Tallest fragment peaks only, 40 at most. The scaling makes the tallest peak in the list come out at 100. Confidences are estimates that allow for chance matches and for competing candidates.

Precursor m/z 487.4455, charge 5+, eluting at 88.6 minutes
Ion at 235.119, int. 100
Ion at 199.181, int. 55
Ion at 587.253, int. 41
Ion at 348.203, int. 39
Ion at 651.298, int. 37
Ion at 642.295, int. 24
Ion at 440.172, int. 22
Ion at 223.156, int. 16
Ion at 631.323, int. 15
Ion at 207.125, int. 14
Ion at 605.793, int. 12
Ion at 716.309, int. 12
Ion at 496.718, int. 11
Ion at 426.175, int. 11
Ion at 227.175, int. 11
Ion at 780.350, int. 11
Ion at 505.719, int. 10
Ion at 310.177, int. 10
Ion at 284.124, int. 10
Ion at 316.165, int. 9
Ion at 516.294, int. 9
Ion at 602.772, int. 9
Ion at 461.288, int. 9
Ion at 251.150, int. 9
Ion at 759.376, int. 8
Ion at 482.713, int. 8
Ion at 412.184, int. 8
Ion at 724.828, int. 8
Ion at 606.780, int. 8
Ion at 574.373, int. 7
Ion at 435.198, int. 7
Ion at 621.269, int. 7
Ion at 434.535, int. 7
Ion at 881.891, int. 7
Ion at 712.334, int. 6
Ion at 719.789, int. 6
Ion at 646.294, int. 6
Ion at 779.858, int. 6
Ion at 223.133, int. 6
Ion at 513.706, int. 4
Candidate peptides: {"LLPHIPADQFPAQALAC(+57.02)ELYK with a calcium ion in place of two protons (+37.947 Da) (unlocalised)": 0.40}
Assigned peaks:
y2 310.177
y10++ 602.772
y11++ 651.298
y12++ 724.828
y15++ 881.891
b2 227.175
b4 461.288
b5 574.373
y11-H2O++ 642.295
y13-H2O++ 779.858
y13-NH3++ 780.350
a2 199.181
internal PAD 284.124
internal FPA 316.165
internal LPH 348.203
internal PADQ 412.184
internal PHIPA 516.294
internal PHIPAD 631.323

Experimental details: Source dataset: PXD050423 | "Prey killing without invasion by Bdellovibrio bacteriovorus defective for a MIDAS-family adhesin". The sample: organism: Escherichia coli prey with Bdellovibrio bacteriovorus predator; strain: B. bacteriovorus HD100 Δbd0875 on E. coli S17-1; material: empty bdelloplasts enriched by Percoll gradient; genotype: predator deletion of bd0875 (MIDAS adhesin). The protein sample was treated with trypsin for digestion. Data were collected with HCD fragmentation on Q Exactive.